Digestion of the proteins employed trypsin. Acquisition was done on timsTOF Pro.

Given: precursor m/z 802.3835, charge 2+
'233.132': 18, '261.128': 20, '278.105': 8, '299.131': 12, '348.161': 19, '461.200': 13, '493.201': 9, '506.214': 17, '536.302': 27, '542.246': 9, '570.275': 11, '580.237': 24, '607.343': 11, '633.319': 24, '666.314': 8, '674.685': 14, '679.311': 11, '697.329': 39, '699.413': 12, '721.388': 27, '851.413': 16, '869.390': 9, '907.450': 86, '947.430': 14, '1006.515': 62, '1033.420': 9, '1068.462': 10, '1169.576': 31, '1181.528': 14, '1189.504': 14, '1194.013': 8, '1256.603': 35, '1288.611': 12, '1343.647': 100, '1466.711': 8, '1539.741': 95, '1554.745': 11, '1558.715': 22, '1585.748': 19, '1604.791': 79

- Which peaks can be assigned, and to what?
  233.132 [a2]; 261.128 [b2]; 348.161 [b3]; 536.302 [y4]; 580.237 [b5-H2O]; 607.343 [y5]; 633.319 [b6-CH4SO]; 679.311 [b6-H2O]; 697.329 [b6]; 721.388 [y6]; 907.450 [y8]; 1006.515 [y9]; 1068.462 [b10]; 1169.576 [y10]; 1181.528 [b11]; 1256.603 [y11]; 1343.647 [y12]

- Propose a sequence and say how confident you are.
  {"M(ox)ISSYVGENALFEK": 0.99}